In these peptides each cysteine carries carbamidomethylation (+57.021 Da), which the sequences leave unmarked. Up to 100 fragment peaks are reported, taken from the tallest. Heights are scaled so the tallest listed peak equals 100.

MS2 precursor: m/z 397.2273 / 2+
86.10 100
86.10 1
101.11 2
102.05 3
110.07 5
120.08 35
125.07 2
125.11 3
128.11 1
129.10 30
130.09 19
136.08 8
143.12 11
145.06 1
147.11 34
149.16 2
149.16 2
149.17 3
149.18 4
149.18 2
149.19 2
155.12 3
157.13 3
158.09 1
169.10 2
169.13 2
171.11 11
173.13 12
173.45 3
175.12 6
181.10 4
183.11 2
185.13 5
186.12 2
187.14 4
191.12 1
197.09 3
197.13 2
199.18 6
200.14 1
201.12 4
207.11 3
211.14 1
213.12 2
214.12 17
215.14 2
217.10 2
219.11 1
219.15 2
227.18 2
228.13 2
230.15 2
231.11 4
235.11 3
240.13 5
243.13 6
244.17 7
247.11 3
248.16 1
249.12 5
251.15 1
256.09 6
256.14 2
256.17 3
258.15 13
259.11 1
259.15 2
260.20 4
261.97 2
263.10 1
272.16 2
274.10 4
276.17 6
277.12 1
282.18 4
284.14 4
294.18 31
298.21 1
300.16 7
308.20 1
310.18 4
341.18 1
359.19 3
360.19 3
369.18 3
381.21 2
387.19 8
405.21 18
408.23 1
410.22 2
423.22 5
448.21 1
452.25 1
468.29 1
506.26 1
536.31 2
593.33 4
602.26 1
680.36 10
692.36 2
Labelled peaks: imm. L/I 86.10, imm. K 101.11, imm. E 102.05, imm. F 120.08, y1-H2O 129.10, y1-NH3 130.09, int(GI-CO) 143.12, int(SG) 145.06, y1 147.11, int(GI) 171.11, a2 173.13, b2-H2O 183.11, b2 201.12, int(IE-CO) 215.14, a3 230.15, b3-H2O 240.13, int(IE) 243.13, int(EF-CO) 249.12, b3 258.15, int(EF-H2O) 259.11, y2-H2O 276.17, int(EF) 277.12, y2 294.18, int(GIE) 300.16, int(SGIE) 387.19, y3-H2O 405.21, y3 423.22, y4 536.31, y5 593.33, y6 680.36
Plausible peptides:
  LSGIEFK, 99%
Modifications: none
Chemical formula: C37H60N8O11
Precursor mass error: +2.4 ppm
Backbone bonds with an ion: 6 of 6
Measured neutral mass: 792.440 Da
Order not fixed by the main ion series: none

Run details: The analysed material came from Fusobacterium nucleatum subsp. nucleatum ATCC 23726. Conditions of this sample: strain: ATCC 23726; material: cells; genome: NZ_CP028109.1. Cleavage enzyme: trypsin. Fragment spectra were generated by HCD and measured on Orbitrap Fusion.